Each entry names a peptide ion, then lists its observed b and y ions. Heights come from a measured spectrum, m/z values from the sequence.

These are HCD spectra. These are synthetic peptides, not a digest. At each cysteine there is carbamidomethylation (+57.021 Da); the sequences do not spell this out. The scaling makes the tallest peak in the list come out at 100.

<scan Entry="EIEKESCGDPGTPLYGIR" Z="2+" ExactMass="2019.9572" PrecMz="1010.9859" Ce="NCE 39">
<mz_values>175.12 243.13 288.20 345.22 372.18 508.29 621.37 629.31 716.35 718.42 819.47 876.49 973.55 1048.43 1145.59 1305.63 1392.66 1521.70</mz_values>
<intensity_values>12 7 1 6 2 4 1 5 1 19 2 2 100 1 3 4 8 3</intensity_values>
<ion>"y1" "b2" "y2" "y3" "b3" "y4" "y5" "b5" "b6" "y6" "y7" "y8" "y9" "b9" "y11" "y12" "y13" "y14"</ion>
</scan>

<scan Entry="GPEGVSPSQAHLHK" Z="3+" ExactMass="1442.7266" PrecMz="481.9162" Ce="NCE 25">
<mz_values>147.11 155.08 267.66 284.12 284.17 341.15 397.26 410.72 440.21 459.25 502.77 527.25 534.31 552.30 580.81 605.35 645.33 649.32 733.41 820.44 917.50 1004.53</mz_values>
<intensity_values>6 40 1 27 5 6 3 2 11 43 86 2 4 14 100 7 66 4 3 4 13 5</intensity_values>
<ion>"y1" "b2" "y4(2+)" "b3" "y2" "b4" "y3" "y7(2+)" "b5" "y8(2+)" "y9(2+)" "b6" "y4" "y10(2+)" "y11(2+)" "y5" "y12(2+)" "b13(2+)" "y6" "y7" "y8" "y9"</ion>
</scan>

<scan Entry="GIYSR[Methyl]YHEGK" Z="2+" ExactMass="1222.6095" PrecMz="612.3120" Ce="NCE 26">
<mz_values>147.11 171.11 204.13 333.18 445.73 446.23 470.24 510.75 527.26 539.26 583.80 591.32 633.30 754.39 890.45 891.45 1020.49 1053.51 1077.51</mz_values>
<intensity_values>11 10 75 45 4 24 14 73 50 70 4 4 6 17 18 74 100 25 13</intensity_values>
<ion>"y1" "b2" "y2" "y3" "y7(2+)" "b7(2+)" "y4" "b8(2+)" "y8(2+)" "b9(2+)" "y9(2+)" "b5" "y5" "b6" "y7" "b7" "b8" "y8" "b9"</ion>
</scan>

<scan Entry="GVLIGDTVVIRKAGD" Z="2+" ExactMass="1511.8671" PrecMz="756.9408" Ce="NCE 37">
<mz_values>157.10 270.18 379.73 383.27 390.20 429.26 479.79 537.30 546.30 565.81 622.35 659.38 678.90 758.45 854.50 857.52 958.57 1073.59 1130.62 1243.70 1356.78</mz_values>
<intensity_values>31 83 2 3 6 1 4 3 15 9 9 16 3 29 1 18 44 17 100 29 5</intensity_values>
<ion>"b2" "b3" "y7(2+)" "b4" "y4" "y8(2+)" "y9(2+)" "y10(2+)" "y5" "y11(2+)" "y12(2+)" "y6" "y13(2+)" "y7" "b9" "y8" "y9" "y10" "y11" "y12" "y13"</ion>
</scan>

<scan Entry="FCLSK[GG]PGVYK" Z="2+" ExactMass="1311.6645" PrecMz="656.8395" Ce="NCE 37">
<mz_values>147.11 308.11 310.18 409.24 421.19 466.27 508.22 563.32 583.31 805.46 892.49 1005.57 1165.60</mz_values>
<intensity_values>11 33 26 3 3 6 1 100 5 9 18 13 2</intensity_values>
<ion>"y1" "b2" "y2" "y3" "b3" "y4" "b4" "y5" "y9(2+)" "y6" "y7" "y8" "y9"</ion>
</scan>

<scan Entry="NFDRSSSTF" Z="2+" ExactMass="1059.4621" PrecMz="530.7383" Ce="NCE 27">
<mz_values>166.09 262.12 267.13 354.17 377.15 397.68 473.72 533.25 620.28 684.33 707.31 794.34 799.36 895.39 946.43</mz_values>
<intensity_values>100 14 54 6 1 2 4 5 7 9 25 65 78 77 12</intensity_values>
<ion>"y1" "b2" "y2" "y3" "b3" "b7(2+)" "y8(2+)" "b4" "b5" "y6" "b6" "b7" "y7" "b8" "y8"</ion>
</scan>

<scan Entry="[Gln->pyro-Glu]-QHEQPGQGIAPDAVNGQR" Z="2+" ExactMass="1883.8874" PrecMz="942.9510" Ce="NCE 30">
<mz_values>175.12 249.10 303.18 360.20 378.14 474.24 506.20 573.31 603.25 644.35 660.27 690.35 754.38 759.37 788.33 845.35 856.43 927.46 958.44 1029.47 1040.55 1097.57 1225.63 1282.65 1379.70 1507.76</mz_values>
<intensity_values>6 28 2 6 49 12 100 4 5 27 8 15 3 4 11 13 54 45 15 16 9 40 5 12 96 5</intensity_values>
<ion>"y1" "b2" "y2" "y3" "b3" "y4" "b4" "y5" "b5" "y6" "b6" "y14(2+)" "y15(2+)" "y7" "b7" "b8" "y8" "y9" "b9" "b10" "y10" "y11" "y12" "y13" "y14" "y15"</ion>
</scan>

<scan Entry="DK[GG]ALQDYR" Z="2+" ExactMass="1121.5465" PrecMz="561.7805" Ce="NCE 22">
<mz_values>175.12 338.18 358.17 429.21 453.21 504.27 542.29 581.27 670.35 694.35 765.39 785.38 948.44</mz_values>
<intensity_values>8 67 41 26 23 32 22 37 11 47 100 38 5</intensity_values>
<ion>"y1" "y2" "b2" "b3" "y3" "y7(2+)" "b4" "y4" "b5" "y5" "y6" "b6" "b7"</ion>
</scan>